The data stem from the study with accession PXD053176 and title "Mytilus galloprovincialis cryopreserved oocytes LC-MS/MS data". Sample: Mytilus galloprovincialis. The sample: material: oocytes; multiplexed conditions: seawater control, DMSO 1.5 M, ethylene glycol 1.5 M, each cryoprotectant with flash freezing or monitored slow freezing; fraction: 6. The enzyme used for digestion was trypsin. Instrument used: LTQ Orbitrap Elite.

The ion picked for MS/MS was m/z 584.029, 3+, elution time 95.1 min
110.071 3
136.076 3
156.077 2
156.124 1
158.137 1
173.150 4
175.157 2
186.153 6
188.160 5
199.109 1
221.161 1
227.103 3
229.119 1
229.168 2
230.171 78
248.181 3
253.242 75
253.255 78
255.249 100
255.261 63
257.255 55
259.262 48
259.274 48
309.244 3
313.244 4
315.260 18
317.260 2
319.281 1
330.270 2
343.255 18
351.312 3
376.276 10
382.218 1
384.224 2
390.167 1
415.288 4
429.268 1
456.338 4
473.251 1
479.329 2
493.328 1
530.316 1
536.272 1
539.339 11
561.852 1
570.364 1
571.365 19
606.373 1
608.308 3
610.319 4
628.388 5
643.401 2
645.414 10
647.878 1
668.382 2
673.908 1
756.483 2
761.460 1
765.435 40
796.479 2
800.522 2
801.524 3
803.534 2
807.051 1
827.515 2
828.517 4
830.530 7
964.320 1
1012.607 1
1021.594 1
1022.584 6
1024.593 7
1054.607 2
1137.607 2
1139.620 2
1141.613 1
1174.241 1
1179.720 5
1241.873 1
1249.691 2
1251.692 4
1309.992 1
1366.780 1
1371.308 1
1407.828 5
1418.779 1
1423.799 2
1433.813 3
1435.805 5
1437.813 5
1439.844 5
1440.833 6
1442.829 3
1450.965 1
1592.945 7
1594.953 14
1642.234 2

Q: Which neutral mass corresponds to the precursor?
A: Take the m/z, subtract 1.00728, multiply what remains by 3, and you get 1749.065 Da.

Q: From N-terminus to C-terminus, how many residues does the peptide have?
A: A total of 9 residues.

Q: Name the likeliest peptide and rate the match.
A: (+229.16)-IIDGK(+229.16)PEYK(+229.16)
Probability correct: 0.99

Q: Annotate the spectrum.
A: imm. Y = 136.076, intact tag = 230.171, a1 = 315.260, b1 = 343.255, y1 = 376.276, b2 = 456.338, b5^2+ = 493.328, y2 = 539.339, y5^2+ = 561.852, b3 = 571.365, b7^2+ = 606.373, b4 = 628.388, y7^2+ = 647.878, y3 = 668.382, y4 = 765.435, y6 = 1179.720, y8 = 1407.828

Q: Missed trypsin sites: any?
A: It has none.

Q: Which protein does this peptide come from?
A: Solute carrier family 25 (Mitochondrial oxoglutarate transporter), member 11 (MGAL_10B026919, A0A8B6HFA9), residues 151 to 159.

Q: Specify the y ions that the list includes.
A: y1, y2, y3, y4, y5, y6, y7 and y8.